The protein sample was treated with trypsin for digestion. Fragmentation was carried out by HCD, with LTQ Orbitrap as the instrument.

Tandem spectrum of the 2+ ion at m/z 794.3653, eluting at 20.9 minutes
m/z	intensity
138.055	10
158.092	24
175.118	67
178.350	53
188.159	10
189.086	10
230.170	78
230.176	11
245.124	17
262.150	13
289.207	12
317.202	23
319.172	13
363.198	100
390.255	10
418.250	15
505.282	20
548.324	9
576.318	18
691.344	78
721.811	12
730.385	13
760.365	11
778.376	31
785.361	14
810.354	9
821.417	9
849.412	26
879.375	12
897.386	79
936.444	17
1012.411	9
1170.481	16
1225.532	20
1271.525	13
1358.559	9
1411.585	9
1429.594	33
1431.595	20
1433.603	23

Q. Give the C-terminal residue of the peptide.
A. R = arginine.

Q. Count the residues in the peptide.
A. 14 residues.

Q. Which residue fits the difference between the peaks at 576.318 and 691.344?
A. gap=115.026; residue=aspartate (D); residue mass=115.027

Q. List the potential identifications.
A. (tmt)-STSADSASSSDTSR, 99%

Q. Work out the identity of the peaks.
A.
y1: 175.118
y2: 262.150
y3: 363.198
y8: 810.354
y9: 897.386
y10: 1012.411
y12: 1170.481
y13: 1271.525
b1: 317.202
b2: 418.250
b3: 505.282
b4: 576.318
b5: 691.344
b6: 778.376
b7: 849.412
b8: 936.444
b11: 1225.532
y1-NH3: 158.092
y2-NH3: 245.124
y9-H2O: 879.375
b6-H2O: 760.365
a1: 289.207
a2: 390.255
a4: 548.324
a7: 821.417
parent-H2O++: 785.361
TS internal: 189.086
cleaved tag: 230.170

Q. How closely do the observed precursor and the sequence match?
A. The theoretical m/z is 794.3684, which gives an error of -3.9 ppm.

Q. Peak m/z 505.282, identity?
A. Peak m/z 505.282 -> b3: the first 3 residues (STS), charge 1+.

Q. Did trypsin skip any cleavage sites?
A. It has none.

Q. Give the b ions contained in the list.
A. b1, b2, b3, b4, b5, b6, b7, b8 and b11.